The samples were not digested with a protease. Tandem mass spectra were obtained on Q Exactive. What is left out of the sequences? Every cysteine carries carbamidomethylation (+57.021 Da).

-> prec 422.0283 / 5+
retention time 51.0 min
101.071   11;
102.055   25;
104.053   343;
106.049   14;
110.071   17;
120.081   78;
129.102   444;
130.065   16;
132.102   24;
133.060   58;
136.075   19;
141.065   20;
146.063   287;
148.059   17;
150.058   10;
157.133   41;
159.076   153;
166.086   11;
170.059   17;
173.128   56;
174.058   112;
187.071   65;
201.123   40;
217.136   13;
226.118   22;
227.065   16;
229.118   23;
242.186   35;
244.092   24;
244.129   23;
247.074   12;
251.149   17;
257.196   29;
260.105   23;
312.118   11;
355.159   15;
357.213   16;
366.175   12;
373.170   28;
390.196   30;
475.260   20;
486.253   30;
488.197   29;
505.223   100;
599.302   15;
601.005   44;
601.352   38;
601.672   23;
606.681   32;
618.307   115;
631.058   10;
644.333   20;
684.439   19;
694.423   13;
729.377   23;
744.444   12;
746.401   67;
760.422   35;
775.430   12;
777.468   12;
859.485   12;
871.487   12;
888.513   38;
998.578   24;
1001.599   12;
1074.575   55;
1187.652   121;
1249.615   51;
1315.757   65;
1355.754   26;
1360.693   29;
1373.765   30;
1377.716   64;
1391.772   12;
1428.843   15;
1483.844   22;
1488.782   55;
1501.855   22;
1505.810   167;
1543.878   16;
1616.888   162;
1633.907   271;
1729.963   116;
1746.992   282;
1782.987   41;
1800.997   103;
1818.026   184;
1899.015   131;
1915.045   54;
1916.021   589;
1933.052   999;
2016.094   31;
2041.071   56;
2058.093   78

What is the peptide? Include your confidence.
[Acetyl]-MDAIKKKMQMLKLDKEN [0.99]

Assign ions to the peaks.
m/z 133.060: y1
m/z 390.196: y3
m/z 505.223: y4
m/z 618.307: y5
m/z 746.401: y6
m/z 859.485: y7
m/z 1249.615: y10
m/z 1377.716: y11
m/z 1505.810: y12
m/z 1633.907: y13
m/z 1746.992: y14
m/z 1818.026: y15
m/z 606.681: y15+++
m/z 1933.052: y16
m/z 174.058: b1
m/z 244.092: y2-H2O
m/z 373.170: y3-NH3
m/z 488.197: y4-NH3
m/z 729.377: y6-NH3
m/z 1616.888: y13-NH3
m/z 1729.963: y14-NH3
m/z 1800.997: y15-NH3
m/z 1915.045: y16-H2O
m/z 1916.021: y16-NH3
m/z 486.253: b8-NH3++
m/z 146.063: a1
m/z 159.076: DA-CO internal
m/z 187.071: DA internal
m/z 201.123: LD-CO internal
m/z 229.118: LD internal
m/z 242.186: IK internal
m/z 244.129: DK internal
m/z 257.196: KK internal
m/z 260.105: MQ internal
m/z 357.213: KLD internal
m/z 101.071: immonium Q
m/z 102.055: immonium E
m/z 104.053: immonium M

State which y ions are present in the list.
y1, y3, y4, y5, y6, y7, y10, y11, y12, y13, y14, y15 and y16.

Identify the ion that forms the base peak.
The annotation at m/z 1933.052 is y16, which stands for the last 16 residues (DAIKKKMQMLKLDKEN), charge 1+.

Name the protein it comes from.
Tropomyosin beta chain (Tpm2, P58774), residues 1 to 17 (not unique: other genes encoding it, 1).

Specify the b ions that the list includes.
b1.